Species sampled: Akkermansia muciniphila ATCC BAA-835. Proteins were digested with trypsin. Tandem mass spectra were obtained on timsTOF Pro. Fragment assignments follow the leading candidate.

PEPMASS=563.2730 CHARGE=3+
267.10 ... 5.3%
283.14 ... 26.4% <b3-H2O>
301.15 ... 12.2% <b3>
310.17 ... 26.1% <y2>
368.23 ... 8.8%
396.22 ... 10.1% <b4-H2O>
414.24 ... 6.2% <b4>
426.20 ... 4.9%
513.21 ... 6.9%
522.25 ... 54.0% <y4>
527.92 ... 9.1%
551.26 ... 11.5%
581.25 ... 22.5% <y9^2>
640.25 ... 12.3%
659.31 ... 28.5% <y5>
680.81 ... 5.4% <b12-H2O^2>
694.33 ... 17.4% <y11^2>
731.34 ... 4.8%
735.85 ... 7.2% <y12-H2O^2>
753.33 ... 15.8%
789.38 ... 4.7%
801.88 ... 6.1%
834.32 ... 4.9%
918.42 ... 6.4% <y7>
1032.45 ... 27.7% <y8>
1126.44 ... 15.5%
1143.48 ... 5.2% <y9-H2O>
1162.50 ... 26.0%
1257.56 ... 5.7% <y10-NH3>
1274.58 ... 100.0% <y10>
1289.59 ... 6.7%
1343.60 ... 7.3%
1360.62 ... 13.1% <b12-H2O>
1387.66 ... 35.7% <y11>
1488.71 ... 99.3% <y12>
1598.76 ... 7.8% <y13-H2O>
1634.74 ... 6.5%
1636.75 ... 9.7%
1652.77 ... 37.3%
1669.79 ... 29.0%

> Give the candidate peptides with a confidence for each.
AQTIIENC(+57.02)VHPDYK (confidence 0.99)

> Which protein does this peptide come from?
Succinate CoA transferase (Amuc_0206, B2UMA1), residues 440 to 453.

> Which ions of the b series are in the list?
b3 and b4.

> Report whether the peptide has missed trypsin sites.
No.

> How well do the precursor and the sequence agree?
Calc. m/z 563.2751, error -3.8 ppm.